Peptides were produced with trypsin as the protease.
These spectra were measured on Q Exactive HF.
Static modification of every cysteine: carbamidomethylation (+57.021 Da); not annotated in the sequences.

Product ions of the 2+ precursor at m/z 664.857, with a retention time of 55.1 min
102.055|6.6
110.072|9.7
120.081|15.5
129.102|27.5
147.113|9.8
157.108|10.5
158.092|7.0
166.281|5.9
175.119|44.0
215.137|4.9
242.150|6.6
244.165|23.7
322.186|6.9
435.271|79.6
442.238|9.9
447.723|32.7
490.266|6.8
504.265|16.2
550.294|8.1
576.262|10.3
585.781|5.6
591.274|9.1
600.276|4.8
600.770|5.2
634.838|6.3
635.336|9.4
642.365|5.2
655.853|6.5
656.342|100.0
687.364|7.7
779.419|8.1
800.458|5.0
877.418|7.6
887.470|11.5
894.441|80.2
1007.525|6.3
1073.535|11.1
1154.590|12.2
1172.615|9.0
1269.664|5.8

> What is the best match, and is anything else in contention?
RVGESIHDIFR
Conf.: very high

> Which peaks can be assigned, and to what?
175.119: y1
322.186: y2
435.271: y3
550.294: y4
687.364: y5
887.470: y7
1073.535: y9
1172.615: y10
442.238: b4
642.365: b6
779.419: b7
894.441: b8
447.723: b8 2+
1007.525: b9
504.265: b9 2+
1154.590: b10
157.108: y1-H2O
158.092: y1-NH3
877.418: b8-NH3
655.853: precursor-H2O 2+
656.342: precursor-NH3 2+
102.055: immonium E
110.072: immonium H
120.081: immonium F